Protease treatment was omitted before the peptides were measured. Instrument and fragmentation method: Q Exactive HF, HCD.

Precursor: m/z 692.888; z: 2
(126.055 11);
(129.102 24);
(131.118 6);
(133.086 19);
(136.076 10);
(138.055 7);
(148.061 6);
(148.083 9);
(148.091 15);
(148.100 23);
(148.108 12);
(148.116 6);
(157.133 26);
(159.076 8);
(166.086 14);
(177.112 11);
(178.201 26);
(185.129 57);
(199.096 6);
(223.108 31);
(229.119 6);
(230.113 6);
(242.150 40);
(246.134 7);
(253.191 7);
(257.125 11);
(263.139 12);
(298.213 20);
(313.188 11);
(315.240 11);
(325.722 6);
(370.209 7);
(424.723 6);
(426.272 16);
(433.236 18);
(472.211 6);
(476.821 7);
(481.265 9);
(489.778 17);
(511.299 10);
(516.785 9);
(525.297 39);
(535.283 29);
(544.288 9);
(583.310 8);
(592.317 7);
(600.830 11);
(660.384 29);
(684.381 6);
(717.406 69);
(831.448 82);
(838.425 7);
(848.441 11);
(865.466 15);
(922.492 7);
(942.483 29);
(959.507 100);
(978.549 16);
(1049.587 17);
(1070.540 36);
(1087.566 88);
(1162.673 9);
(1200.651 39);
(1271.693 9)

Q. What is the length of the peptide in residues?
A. The peptide has 13 residues.

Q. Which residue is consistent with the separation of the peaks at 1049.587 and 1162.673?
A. Gap of 113.086 observed, consistent with residue mass 113.084 for leucine or isoleucine (L/I).

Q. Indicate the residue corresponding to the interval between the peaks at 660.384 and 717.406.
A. Subtraction gives 57.022, which matches the residue mass of glycine (G) (57.021).

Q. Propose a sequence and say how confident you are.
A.
* LAIQQNGPRAIGF, 0.99

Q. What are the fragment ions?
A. 157.133 a2; 166.086 y1; 185.129 b2; 223.108 y2; 242.150 int. IQ; 257.125 int. QQ; 298.213 b3; 313.188 int. AIQ; 370.209 int. IQQ; 426.272 b4; 481.265 b9-17^2; 489.778 b9^2; 516.785 b10-17^2; 525.297 b10^2; 544.288 y10^2; 592.317 y11-17^2; 600.830 y11^2; 660.384 y6; 684.381 precursor-17^2; 717.406 y7; 831.448 y8; 942.483 y9-17; 959.507 y9; 978.549 b9; 1049.587 b10; 1070.540 y10-17; 1087.566 y10; 1162.673 b11; 1200.651 y11; 1271.693 y12

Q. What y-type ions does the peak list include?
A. y1, y2, y6, y7, y8, y9, y10, y11 and y12.

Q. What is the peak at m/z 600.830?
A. At m/z 600.830 the ion is y11^2, which denotes the last 11 residues (IQQNGPRAIGF), charge 2+.

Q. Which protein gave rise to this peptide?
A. Uncharacterized protein (LOC112276360, A0A2K1IH19), residues 130 to 142; the same sequence is also encoded elsewhere (other genes: 2).

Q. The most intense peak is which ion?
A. The peak at m/z 959.507 is assigned to y9, which represents the last 9 residues (QNGPRAIGF), charge 1+.